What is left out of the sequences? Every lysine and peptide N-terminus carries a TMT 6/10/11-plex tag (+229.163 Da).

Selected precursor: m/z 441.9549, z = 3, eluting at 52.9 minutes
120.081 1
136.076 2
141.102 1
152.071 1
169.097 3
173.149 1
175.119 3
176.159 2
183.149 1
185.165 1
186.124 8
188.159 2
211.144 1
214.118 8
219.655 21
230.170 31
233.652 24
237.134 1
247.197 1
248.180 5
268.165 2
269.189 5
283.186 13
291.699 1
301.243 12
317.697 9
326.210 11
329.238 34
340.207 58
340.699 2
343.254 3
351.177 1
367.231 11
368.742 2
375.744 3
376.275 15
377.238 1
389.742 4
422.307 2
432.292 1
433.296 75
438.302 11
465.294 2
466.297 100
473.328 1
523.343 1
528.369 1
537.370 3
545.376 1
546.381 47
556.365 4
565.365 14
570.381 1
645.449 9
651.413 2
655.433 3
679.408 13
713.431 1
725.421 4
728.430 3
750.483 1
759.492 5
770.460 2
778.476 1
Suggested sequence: VHVNVLGK - 99%
Modified residues: only the fixed ones | Elemental formula: C55[13C]8H108N14[15N]2O14 | Share of listed intensity explained: 80% | Bond coverage: 7 of 7 | From protein: Glutamine-dependent NAD(+) synthetase (Nadsyn, Q9VYA0) | Organism: Drosophila melanogaster | Observed mass: 1322.843 Da | Stretches of unproven order: none
Labelled peaks:
m/z 186.124: int(VN-CO)
m/z 214.118: int(VN)
m/z 230.170: whole tag
m/z 233.652: b2++
m/z 237.134: int(HV)
m/z 283.186: b3++
m/z 301.243: a1
m/z 329.238: b1
m/z 340.207: b4++
m/z 351.177: int(HVN)
m/z 376.275: y1
m/z 389.742: b5++
m/z 433.296: y2
m/z 438.302: a2
m/z 466.297: b2
m/z 528.369: y3-H2O
m/z 537.370: a3
m/z 546.381: y3
m/z 565.365: b3
m/z 645.449: y4
m/z 651.413: a4
m/z 679.408: b4
m/z 750.483: a5
m/z 759.492: y5
m/z 778.476: b5

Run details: Biological source: Drosophila melanogaster. The study asks how the skeletal muscle proteome of Drosophila changes with age, as part of work on the ubiquitin-conjugating enzyme UBE2D/eff in proteostasis. Thoraces from young (1-week) and old (8-week) male w1118 flies (5 biological replicates each) were TMT-labelled, pooled and fractionated, so every run holds all samples. Conditions of this sample: run type: fraction series; strain: w1118; material: thorax (skeletal muscle), male; mixed conditions: age 1 week and 8 weeks; fraction: 10. Digestion was done with trypsin. The fragmentation method was HCD, and the measurements were made on Orbitrap Fusion.